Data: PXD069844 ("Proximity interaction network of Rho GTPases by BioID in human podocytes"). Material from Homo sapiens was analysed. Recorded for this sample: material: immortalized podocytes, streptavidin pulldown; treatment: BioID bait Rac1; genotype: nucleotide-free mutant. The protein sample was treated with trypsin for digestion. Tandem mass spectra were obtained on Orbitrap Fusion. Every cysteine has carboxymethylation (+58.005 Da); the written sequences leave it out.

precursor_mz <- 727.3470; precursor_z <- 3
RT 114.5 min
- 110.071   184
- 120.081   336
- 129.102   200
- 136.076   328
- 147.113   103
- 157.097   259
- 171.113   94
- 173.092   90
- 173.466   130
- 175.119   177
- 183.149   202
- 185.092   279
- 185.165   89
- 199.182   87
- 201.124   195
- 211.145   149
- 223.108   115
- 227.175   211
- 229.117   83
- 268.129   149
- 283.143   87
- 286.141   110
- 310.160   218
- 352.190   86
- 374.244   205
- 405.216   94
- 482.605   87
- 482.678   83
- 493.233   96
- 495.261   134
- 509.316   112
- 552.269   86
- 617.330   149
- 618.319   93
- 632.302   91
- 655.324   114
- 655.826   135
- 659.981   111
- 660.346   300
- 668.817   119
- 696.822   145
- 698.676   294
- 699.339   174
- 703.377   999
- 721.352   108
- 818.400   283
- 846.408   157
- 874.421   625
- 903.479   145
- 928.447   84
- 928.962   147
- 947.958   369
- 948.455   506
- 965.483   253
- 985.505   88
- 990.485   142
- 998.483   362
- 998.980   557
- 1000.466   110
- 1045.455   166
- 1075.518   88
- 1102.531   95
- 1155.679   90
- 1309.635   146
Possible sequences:
1. SPTFGK(+226.08)SFHFDPLSSGSR 0.90
Modified residues: biotinylation on K6 | Elemental formula: C98H142N26O29S | Monoisotopic mass: 2179.0157 Da | Explained intensity: 54% | Cleavages seen: 10 of 17 | Protein: Palmitoyltransferase ZDHHC5 (ZDHHC5, Q9C0B5) | Protein positions: 409-426 | Species: Homo sapiens | Measured neutral mass: 2179.019 Da
Assignments:
- imm H, 110.071
- imm F, 120.081
- a2, 157.097
- y1, 175.119
- internal-PL-CO, 183.149
- b2, 185.092
- internal-LS, 201.124
- internal-PL, 211.145
- b3-H2O, 268.129
- b3, 286.141
- y7^2, 352.190
- y5, 493.233
- y15^3, 632.302
- y12^2, 668.817
- y7, 703.377
- parent-H2O^3, 721.352
- y8, 818.400
- y14^2, 874.421
- y15^2, 947.958
- y9-NH3, 948.455
- y9, 965.483
- y16^2, 998.483
- y16^2 13C, 998.980
- y10, 1102.531